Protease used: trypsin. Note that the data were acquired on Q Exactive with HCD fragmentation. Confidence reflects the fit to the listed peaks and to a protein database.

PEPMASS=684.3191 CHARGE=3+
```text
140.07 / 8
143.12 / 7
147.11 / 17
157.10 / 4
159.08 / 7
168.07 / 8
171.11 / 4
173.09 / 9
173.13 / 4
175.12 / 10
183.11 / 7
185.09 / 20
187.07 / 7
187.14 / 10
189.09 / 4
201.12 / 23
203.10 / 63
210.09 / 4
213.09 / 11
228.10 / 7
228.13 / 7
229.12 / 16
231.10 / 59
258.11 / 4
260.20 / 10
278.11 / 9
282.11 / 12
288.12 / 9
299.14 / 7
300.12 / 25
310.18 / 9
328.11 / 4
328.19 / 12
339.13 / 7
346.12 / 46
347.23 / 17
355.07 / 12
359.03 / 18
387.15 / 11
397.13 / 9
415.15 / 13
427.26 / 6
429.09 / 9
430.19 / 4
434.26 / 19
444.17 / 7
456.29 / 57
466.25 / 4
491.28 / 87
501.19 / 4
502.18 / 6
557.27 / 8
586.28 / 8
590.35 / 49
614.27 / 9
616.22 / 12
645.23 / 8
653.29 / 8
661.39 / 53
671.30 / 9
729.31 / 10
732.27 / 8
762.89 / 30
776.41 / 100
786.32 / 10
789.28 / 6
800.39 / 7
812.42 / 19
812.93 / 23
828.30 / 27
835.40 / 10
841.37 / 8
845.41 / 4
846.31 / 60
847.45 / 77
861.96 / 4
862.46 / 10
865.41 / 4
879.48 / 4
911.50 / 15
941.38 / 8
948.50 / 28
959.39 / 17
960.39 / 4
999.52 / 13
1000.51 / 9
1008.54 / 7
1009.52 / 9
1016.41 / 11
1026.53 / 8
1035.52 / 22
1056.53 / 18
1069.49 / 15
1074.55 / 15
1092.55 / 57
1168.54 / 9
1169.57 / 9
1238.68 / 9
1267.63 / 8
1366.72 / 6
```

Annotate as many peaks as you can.
y8 at 776.41, y5 at 491.28, y9 at 847.45, a2 at 203.10, b9 at 846.31, b2 at 231.10, y12 at 1092.55, y7 at 661.39, y6 at 590.35, b3 at 346.12, y10 at 948.50, b9-18 at 828.30, internal DPS at 300.12, internal SL at 201.12, internal PS at 185.09, y4 at 434.26, b10 at 959.39, y3 at 347.23, y1 at 147.11, y12-18 at 1074.55, internal DPSD at 415.15, internal DPS-18 at 282.11, b2-18 at 213.09, b11 at 1016.41, internal PSDS at 387.15, y2 at 260.20, internal TAD at 288.12, internal TA at 173.09, b6 at 645.23, b10-18 at 941.38, b7 at 732.27, internal GL-28 at 143.12, internal PSDSG at 444.17, internal AD at 187.07, internal GGL at 228.13, internal SL-18 at 183.11, internal AD-28 at 159.08, b8 at 789.28, internal SL-28 at 173.13, b3-18 at 328.11, internal GL at 171.11, internal ST at 189.09, internal PSDSGG at 501.19, internal VG at 157.10, internal ADA at 258.11

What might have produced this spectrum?
TEDPSDSGGLGSTADAVGSSLK, 99%

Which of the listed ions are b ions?
b2, b3, b6, b7, b8, b9, b10 and b11.

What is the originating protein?
Golgin A3 (Golga3, D3ZLD5), residues 251 to 272.